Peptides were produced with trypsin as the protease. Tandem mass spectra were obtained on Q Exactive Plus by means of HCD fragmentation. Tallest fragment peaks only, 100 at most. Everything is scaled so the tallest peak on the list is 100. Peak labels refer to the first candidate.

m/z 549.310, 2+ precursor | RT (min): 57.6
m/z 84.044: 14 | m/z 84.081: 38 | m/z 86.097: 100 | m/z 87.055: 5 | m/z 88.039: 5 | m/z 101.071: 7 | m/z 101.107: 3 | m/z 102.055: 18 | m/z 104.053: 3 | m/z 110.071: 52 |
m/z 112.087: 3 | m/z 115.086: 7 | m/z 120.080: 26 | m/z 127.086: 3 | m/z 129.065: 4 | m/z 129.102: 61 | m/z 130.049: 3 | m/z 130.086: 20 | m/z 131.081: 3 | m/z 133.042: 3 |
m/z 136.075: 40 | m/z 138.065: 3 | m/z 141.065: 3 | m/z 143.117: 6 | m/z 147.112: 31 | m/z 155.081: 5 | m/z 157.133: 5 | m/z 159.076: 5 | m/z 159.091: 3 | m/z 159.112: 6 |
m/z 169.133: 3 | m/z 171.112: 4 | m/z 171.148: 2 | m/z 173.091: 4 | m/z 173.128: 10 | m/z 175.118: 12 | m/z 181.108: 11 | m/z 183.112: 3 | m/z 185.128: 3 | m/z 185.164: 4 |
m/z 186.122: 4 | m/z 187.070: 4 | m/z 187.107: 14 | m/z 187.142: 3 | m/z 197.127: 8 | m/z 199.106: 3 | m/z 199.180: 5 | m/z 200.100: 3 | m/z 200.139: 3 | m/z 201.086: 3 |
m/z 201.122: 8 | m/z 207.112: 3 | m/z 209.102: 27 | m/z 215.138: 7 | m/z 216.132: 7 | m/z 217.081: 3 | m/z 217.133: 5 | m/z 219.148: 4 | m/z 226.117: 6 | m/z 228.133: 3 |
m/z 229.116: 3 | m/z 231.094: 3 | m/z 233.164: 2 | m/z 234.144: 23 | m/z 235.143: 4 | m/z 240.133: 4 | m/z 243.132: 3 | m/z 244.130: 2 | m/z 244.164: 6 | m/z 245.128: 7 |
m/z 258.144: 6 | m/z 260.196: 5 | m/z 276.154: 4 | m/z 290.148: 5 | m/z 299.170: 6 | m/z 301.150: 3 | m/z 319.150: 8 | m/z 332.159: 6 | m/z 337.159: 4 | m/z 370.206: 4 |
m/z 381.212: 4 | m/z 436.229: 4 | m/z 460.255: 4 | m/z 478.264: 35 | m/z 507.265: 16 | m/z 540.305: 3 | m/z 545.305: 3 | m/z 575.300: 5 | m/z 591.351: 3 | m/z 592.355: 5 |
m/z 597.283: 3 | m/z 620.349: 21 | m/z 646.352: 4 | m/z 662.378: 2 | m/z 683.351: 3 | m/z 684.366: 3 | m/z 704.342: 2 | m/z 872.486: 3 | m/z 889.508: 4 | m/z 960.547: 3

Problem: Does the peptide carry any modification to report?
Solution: No reportable modification.

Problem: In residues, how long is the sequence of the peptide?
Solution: Length: 10 residues.

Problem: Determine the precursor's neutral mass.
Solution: Take the m/z, subtract 1.00728, multiply what remains by 2, and you get 1096.605 Da.

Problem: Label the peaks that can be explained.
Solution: 84.044: Imm-Q-NH3 | 84.081: Imm-K-NH3 | 86.097: Imm-L/I | 101.071: Imm-Q | 101.107: Imm-K | 110.071: Imm-H | 120.080: Imm-F | 129.102: y1-H2O | 130.086: y1-NH3 | 143.117: int. VA-CO | 147.112: y1 | 157.133: int. AI-CO | 171.112: int. VA | 181.108: a2 | 185.128: int. AI | 200.100: int. AQ | 200.139: int. QV-CO | 209.102: b2 | 216.132: y2-H2O | 228.133: int. QV | 234.144: y2 | 245.128: b5-H2O^2 | 299.170: int. AQV | 319.150: b3-H2O | 332.159: int. PFS | 337.159: b3 | 370.206: int. AQVA | 381.212: y3 | 436.229: b4 | 460.255: y4-H2O | 478.264: y4 | 507.265: b5 | 540.305: parent-H2O^2 | 591.351: y5 | 592.355: a6 | 620.349: b6 | 662.378: y6 | 872.486: y8-NH3 | 889.508: y8 | 960.547: y9

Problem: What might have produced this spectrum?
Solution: HAQVAIPFSK (prob. 99%)

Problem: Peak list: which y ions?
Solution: y1, y2, y3, y4, y5, y6, y8 and y9.

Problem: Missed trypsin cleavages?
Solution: Missed sites: 0.

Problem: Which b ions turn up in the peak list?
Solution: b2, b3, b4, b5 and b6.

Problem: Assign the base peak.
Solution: At m/z 86.097: Imm-L/I, corresponding to the immonium ion of leucine or isoleucine.